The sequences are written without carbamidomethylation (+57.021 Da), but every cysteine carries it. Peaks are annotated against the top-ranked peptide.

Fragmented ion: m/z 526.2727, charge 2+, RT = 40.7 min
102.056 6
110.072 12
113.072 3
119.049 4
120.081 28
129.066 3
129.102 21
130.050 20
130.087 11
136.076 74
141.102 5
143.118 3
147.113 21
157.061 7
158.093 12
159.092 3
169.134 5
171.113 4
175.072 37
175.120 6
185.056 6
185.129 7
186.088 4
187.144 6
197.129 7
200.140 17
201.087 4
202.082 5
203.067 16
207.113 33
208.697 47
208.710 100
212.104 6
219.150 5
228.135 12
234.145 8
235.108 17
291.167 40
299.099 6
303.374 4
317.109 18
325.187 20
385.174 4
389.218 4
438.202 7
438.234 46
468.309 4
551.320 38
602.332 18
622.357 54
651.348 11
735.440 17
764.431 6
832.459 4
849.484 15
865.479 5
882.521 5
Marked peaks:
y1 +K: 147.113
y2 +S: 234.145
y3 +G: 291.167
y4 +F: 438.234
y5 +L: 551.320
y6 +A: 622.357
y7 +L: 735.440
y8 +N: 849.484
b2 +DS: 203.067
b3 +N: 317.109
y1-H2O: 129.102
y1-NH3: 130.087
y8-NH3: 832.459
b2-H2O: 185.056
b3-H2O: 299.099
a2: 175.072
int. ALFG: 389.218
F immonium: 120.081
Rank 1: DSNLALFGSK [highly likely]
Modified residues: none | Calculated mass: 1050.5346 Da | Backbone bonds with an ion: 8 of 9 | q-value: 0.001

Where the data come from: Taxonomy: Macrostomum lignano. Sample conditions: strain: DV1; material: tail tissue; extract: deglycosylated. Protein cleavage by trypsin. Fragmentation was carried out by HCD, with Q Exactive as the instrument.